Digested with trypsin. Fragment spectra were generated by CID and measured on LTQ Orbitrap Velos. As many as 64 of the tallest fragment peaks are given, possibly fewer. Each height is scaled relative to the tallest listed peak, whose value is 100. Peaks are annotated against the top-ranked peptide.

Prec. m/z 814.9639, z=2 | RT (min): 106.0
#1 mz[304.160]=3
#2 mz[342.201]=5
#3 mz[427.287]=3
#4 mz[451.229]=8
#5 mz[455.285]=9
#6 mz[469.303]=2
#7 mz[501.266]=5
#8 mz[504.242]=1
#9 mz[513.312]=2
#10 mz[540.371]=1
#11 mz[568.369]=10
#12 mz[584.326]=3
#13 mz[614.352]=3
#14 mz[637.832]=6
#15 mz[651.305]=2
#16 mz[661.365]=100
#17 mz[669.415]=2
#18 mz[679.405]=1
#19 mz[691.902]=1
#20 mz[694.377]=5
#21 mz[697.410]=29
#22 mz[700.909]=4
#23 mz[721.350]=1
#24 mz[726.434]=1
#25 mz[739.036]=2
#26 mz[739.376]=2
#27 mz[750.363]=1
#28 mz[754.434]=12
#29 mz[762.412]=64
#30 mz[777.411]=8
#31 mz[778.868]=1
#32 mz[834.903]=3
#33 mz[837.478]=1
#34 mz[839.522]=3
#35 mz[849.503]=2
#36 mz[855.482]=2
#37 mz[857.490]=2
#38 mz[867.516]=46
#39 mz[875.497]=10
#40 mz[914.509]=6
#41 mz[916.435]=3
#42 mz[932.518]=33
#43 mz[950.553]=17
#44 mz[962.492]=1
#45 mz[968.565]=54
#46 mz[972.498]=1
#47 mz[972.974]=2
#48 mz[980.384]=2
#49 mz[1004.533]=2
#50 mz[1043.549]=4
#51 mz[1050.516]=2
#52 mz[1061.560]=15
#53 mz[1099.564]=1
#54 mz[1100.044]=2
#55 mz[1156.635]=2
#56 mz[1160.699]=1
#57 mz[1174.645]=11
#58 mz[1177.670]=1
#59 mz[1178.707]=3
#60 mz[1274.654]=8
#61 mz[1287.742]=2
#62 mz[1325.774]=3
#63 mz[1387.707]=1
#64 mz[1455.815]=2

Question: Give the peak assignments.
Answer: 304.160 (y2), 451.229 (y3), 661.365 (y5), 762.412 (y6), 875.497 (y7), 932.518 (y8), 1061.560 (y9), 1174.645 (y10), 700.909 (y12²⁺), 342.201 (b3), 455.285 (b4), 568.369 (b5), 697.410 (b6), 754.434 (b7), 867.516 (b8), 968.565 (b9), 1178.707 (b11), 1325.774 (b12), 857.490 (y7-H2O), 914.509 (y8-H2O), 1043.549 (y9-H2O), 1156.635 (y10-H2O), 691.902 (y12-H2O²⁺), 679.405 (b6-H2O), 849.503 (b8-H2O), 950.553 (b9-H2O), 1160.699 (b11-H2O), 427.287 (a4), 540.371 (a5), 669.415 (a6), 726.434 (a7), 839.522 (a8), 469.303 (ELIL internal)

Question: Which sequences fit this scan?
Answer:
* VELILEGLTPLFER, confident, 99%

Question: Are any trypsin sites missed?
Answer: There are none.